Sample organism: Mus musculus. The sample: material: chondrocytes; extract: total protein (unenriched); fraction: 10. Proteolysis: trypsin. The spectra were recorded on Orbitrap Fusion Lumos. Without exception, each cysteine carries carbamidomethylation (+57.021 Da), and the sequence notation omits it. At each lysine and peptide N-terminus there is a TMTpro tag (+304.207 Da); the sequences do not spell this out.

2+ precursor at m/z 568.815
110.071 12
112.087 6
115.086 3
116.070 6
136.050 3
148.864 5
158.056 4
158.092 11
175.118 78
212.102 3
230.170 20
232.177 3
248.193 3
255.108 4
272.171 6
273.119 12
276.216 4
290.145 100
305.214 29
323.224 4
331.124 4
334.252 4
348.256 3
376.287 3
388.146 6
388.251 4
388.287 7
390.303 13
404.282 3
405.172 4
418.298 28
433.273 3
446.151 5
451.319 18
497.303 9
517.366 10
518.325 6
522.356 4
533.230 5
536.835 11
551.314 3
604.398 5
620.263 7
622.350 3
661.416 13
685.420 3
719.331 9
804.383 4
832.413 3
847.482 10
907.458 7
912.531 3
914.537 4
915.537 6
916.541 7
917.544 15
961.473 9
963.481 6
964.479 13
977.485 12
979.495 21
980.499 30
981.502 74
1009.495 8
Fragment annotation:
  290.145 y2
  175.118 y1
  305.214 whole tag
  418.298 b1
  390.303 a1
  661.416 b4
  273.119 y2-17
  158.092 y1-17
  517.366 b2
  847.482 b6
  719.331 y7
  620.263 y6
  388.146 y3-17
  112.087 immonium R-17
  533.230 y5
  604.398 b3
  405.172 y3
  331.124 internal-SGAD
Peptide call: IVSGADDR
Match confidence: very high
PTMs: only the fixed ones; Bonds covered: 7 of 7; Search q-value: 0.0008; Protein: Coatomer subunit alpha (Copa, Q8CIE6); Specificity: one end was not made by the enzyme; Residues the ladder does not order: none